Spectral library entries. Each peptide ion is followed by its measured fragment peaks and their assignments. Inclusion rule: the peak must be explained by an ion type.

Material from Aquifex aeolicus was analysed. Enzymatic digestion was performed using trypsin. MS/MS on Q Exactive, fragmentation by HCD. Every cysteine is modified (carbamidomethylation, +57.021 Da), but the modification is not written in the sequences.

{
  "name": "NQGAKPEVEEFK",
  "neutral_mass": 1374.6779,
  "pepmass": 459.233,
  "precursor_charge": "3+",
  "m_z": [226.082, 243.108, 294.181, 405.215, 423.224, 503.267, 552.269, 567.296, 622.811, 651.330, 877.430],
  "rel": [330, 126, 468, 204, 126, 139, 351, 217, 178, 212, 1000],
  "annotation": ["b2-17", "b2", "y2", "y3-18", "y3", "y8^2", "y4", "y10^2", "y11-17^2", "y5", "y7"]
}
Confidence in the match: 99%

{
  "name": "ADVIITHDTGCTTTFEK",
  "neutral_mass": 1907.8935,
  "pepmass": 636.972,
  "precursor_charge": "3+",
  "m_z": [159.077, 185.165, 187.071, 199.180, 213.159, 227.175, 239.114, 253.092, 258.145, 276.155, 286.139, 354.140, 399.224, 406.201, 423.225, 524.272, 625.318, 639.780, 648.780, 699.305, 726.370, 755.847, 803.883, 812.393, 861.924, 943.421, 1044.463, 1159.493, 1296.544, 1397.595],
  "rel": [334, 383, 594, 223, 280, 133, 245, 173, 483, 257, 902, 183, 171, 124, 198, 227, 229, 140, 1000, 671, 201, 971, 134, 643, 245, 310, 391, 742, 212, 226],
  "annotation": ["a2", "VI-28 internal", "b2", "II-28 internal", "VI internal", "II internal", "TH internal", "HD internal", "a3", "y2", "b3", "THD internal", "b4", "y3-17", "y3", "y4", "y5", "y11-18^2", "y11^2", "y12^2", "y6", "y13^2", "y14-17^2", "y14^2", "y15^2", "y8", "y9", "y10", "y11", "y12"]
}
Confidence in the match: 99%

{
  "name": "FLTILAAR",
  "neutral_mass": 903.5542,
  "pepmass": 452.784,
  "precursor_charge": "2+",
  "m_z": [158.091, 175.119, 187.144, 197.127, 215.139, 233.164, 261.159, 317.192, 362.206, 430.277, 543.361, 644.409, 757.485],
  "rel": [48, 240, 169, 72, 103, 547, 152, 97, 69, 301, 265, 1000, 74],
  "annotation": ["y1-17", "y1", "LT-28 internal", "LT-18 internal", "LT internal", "a2", "b2", "y3", "b3", "y4", "y5", "y6", "y7"]
}
Confidence in the match: 99%

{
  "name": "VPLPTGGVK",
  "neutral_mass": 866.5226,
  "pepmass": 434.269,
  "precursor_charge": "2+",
  "m_z": [169.133, 183.149, 197.128, 211.144, 279.665, 303.202, 310.212, 313.150, 336.207, 360.224, 384.734, 412.218, 461.272, 540.314, 558.324, 622.354, 671.408, 768.461],
  "rel": [106, 396, 166, 206, 72, 12, 20, 27, 11, 42, 199, 72, 37, 40, 1000, 17, 213, 188],
  "annotation": ["a2", "PL-28 internal", "b2", "PL internal", "y6^2", "y3", "b3", "PTGG internal", "y7^2", "y4", "y8^2", "PTGGV internal", "y5", "y6-18", "y6", "b7", "y7", "y8"]
}
Confidence in the match: 99%